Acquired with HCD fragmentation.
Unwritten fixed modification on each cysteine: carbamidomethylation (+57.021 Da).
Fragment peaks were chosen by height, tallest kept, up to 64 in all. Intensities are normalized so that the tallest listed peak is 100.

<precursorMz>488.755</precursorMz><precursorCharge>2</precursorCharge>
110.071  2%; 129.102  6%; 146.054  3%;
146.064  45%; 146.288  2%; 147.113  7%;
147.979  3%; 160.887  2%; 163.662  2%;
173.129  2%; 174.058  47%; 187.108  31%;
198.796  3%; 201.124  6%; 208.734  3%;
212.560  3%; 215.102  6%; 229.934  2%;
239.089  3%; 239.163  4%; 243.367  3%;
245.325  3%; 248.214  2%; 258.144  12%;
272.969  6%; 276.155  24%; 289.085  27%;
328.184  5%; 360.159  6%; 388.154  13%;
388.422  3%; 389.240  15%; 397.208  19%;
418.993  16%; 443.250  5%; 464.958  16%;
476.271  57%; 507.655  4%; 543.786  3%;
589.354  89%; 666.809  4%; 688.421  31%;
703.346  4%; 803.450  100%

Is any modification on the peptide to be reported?
Yes. To report: acetylation on the N-terminus.

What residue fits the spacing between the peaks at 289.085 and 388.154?
A difference of 99.069 is observed; it matches valine (V), residue mass 99.068.

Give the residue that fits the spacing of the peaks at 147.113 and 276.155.
Between the peaks lies a gap of 129.042, matching glutamate (E), for which the residue mass is 129.043.

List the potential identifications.
(ac)-MDVISIEK, probability 99%

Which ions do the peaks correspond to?
y(7) at 803.450, y(5) at 589.354, y(4) at 476.271, b(1) at 174.058, a(1) at 146.064, internal DV-CO at 187.108, y(6) at 688.421, b(2) at 289.085, y(2) at 276.155, y(3) at 389.240, b(3) at 388.154, y(2)-H2O at 258.144, y(1) at 147.113, a(3) at 360.159, internal DV at 215.102, y(1)-H2O at 129.102, internal IS at 201.124, internal ISIE at 443.250, internal DVI at 328.184, internal IS-CO at 173.129

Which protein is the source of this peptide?
Small ribosomal subunit protein eS4, Y isoform 1 (RPS4Y1, P22090), residues 87 to 94.

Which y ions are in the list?
y1, y2, y3, y4, y5, y6 and y7.

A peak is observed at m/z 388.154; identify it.
The signal at m/z 388.154 corresponds to b(3), namely the first 3 residues (MDV), charge 1+.

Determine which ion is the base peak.
m/z 803.450, ion y(7), the last 7 residues (DVISIEK), charge 1+.